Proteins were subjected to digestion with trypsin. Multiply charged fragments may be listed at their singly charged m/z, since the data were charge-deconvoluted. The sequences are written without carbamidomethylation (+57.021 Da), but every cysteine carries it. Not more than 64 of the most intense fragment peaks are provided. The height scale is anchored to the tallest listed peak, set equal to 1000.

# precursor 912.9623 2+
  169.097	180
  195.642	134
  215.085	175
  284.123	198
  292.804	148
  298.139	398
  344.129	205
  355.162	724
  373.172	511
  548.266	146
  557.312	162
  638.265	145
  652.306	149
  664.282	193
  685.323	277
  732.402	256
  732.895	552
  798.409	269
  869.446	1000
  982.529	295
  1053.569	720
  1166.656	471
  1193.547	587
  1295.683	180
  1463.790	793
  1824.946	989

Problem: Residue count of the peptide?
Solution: 18 residues in total.

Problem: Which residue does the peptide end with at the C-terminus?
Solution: That is lysine (K).

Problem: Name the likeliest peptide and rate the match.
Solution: MTEPAELALALHDASGAK (firm)

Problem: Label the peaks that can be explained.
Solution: 548.266: y6+, 685.323: y7+, 798.409: y8+, 869.446: y9+, 982.529: y10+, 1053.569: y11+, 1166.656: y12+, 1295.683: y13+, 1463.790: y15+, 732.402: y15++, 215.085: b2-H2O+, 344.129: b3-H2O+, 169.097: internal PA, 298.139: internal EPA

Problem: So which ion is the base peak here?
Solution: The peak at m/z 869.446 comes from y9+, that is, the last 9 residues (ALHDASGAK), charge 1+.

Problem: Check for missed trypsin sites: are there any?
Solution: None.